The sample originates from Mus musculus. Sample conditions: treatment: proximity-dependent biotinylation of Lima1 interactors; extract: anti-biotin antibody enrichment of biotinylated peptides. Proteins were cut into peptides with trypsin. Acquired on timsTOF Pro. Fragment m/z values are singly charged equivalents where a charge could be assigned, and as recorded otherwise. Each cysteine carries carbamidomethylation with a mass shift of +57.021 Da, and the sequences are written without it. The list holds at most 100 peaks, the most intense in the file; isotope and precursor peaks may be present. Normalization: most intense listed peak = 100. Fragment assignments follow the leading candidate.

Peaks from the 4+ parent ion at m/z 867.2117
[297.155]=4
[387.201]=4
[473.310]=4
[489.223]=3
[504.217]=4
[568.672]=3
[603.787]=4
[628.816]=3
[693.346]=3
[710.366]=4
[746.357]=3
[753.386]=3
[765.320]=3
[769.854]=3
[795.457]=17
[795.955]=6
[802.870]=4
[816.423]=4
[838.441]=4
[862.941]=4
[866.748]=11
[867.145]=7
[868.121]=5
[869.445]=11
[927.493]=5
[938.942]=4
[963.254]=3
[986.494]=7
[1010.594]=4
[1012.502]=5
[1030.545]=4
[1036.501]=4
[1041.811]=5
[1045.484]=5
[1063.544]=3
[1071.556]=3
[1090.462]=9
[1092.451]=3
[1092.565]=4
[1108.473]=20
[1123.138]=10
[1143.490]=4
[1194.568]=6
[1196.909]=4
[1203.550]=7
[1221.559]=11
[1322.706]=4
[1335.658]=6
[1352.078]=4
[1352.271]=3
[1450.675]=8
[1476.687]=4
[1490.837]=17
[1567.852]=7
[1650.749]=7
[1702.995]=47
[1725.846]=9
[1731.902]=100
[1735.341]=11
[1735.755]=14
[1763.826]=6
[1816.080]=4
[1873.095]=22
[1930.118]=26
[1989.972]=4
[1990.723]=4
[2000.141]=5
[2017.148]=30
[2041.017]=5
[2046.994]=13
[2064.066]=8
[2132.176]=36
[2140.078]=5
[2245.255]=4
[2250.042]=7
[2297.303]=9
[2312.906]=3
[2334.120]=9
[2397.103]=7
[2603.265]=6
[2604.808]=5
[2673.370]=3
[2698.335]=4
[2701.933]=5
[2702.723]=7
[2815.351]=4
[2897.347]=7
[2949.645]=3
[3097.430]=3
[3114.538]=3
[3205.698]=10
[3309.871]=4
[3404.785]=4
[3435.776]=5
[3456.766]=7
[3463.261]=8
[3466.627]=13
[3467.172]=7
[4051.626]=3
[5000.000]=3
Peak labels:
y4: 473.310
y13: 1490.837
y14^2: 795.457
y15: 1702.995
y16: 1816.080
y17: 1873.095
y18: 1930.118
y19: 2017.148
y20: 2132.176
y21: 2245.255
y21^2: 1123.138
y29: 3205.698
b8^2: 504.217
b9: 1108.473
b10: 1221.559
b15: 1650.749
b16: 1763.826
b19: 2046.994
y19-NH3: 2000.141
b9-H2O: 1090.462
b10-H2O: 1203.550
b20-H2O^2: 1071.556
precursor-NH3^4: 862.941
y14^2 M+1: 795.955
Best candidate: M(+15.99)LEGPHYYTILDSGGIIVAIEHSNRPINVIK
How sure: high
Calculated mass: 3464.8126 Da | Matched intensity: 40% | Cleavages seen: 14 of 30 | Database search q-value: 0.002 | From protein: Sortilin (Sort1, Q6PHU5) | Position in protein: 516-546 | Organism: Mus musculus | Observed mass: 3464.818 Da | Order not fixed by the main ion series: M1-L2, E3-Y8, I20-I27, N28-K31